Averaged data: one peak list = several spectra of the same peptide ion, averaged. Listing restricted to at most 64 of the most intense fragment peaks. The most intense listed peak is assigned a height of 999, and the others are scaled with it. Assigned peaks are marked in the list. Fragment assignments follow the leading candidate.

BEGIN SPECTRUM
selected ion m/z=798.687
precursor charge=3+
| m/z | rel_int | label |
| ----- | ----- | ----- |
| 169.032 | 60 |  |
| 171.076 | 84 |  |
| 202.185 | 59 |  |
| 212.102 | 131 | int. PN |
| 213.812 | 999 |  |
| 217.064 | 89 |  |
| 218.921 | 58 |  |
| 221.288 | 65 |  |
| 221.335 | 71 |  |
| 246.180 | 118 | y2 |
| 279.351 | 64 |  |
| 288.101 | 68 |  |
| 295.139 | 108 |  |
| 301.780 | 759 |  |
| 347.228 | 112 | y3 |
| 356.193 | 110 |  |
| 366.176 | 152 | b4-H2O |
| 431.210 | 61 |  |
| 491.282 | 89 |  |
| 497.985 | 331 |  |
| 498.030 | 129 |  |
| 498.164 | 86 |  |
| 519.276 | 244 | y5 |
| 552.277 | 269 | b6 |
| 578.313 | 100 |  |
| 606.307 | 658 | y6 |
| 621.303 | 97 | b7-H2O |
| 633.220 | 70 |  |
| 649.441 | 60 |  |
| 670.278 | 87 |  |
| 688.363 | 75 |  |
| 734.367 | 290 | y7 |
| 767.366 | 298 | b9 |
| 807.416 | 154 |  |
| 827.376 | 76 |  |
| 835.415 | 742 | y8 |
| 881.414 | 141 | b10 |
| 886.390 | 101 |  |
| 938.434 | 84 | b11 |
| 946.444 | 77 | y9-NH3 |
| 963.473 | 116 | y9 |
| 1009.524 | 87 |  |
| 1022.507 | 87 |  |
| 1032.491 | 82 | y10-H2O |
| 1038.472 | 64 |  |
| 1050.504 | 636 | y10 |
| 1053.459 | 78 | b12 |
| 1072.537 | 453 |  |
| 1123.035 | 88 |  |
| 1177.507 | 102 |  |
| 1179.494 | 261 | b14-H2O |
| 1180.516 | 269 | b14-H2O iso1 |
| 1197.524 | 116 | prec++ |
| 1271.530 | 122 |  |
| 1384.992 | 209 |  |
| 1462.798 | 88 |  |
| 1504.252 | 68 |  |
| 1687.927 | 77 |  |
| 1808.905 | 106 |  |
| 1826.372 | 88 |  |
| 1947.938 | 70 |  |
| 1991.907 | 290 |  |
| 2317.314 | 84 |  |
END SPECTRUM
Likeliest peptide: APNTPASGANGDGSM(+15.99)SQTQSGS(+27.99)TVK
Certainty: 0.70
Close rivals: APNTPASGANGDGSM(+15.99)SQTQS(+27.99)GSTVK (0.25)
The fragments leave the site open.

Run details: The sample derives from Escherichia coli. Ion dissociation was performed by HCD.